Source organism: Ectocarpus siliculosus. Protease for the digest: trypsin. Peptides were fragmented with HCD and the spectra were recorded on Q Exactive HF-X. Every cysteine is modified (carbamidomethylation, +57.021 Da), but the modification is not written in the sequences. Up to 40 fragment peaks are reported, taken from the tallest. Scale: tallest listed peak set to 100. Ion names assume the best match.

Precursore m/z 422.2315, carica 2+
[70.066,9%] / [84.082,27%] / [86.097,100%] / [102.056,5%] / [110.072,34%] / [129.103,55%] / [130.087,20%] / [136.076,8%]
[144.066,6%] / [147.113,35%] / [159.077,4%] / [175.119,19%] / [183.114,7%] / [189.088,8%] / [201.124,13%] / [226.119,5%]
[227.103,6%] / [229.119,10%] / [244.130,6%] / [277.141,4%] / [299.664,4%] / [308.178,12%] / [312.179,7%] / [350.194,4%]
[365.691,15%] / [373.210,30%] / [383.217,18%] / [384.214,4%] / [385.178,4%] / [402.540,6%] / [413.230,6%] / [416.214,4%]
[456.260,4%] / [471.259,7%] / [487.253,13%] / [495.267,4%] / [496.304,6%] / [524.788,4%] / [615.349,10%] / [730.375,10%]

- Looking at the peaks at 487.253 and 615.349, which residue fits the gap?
  The distance between the peaks is 128.096, which fits the residue mass of lysine (K), 128.095.

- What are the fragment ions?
  147.113 y1 +K; 373.210 y3 +PE; 487.253 y4 +N; 244.130 y4²⁺; 615.349 y5 +K; 308.178 y5²⁺; 730.375 y6 +D; 365.691 y6²⁺; 229.119 b2 +LD; 471.259 b4 +KN; 129.103 y1-H2O; 130.087 y1-NH3; 299.664 y5-NH3²⁺; 201.124 a2; 413.230 p-H2O²⁺; 227.103 int. PE; 70.066 imm P; 84.082 imm K-NH3; 86.097 imm L/I; 102.056 imm E

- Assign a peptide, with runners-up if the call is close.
  LDKNPEK
Match confidence: confident, 99%

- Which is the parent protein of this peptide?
  Light harvesting complex protein (LHCP25, D8LDT7), residues 177 to 183.

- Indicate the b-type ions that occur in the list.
  b2 and b4.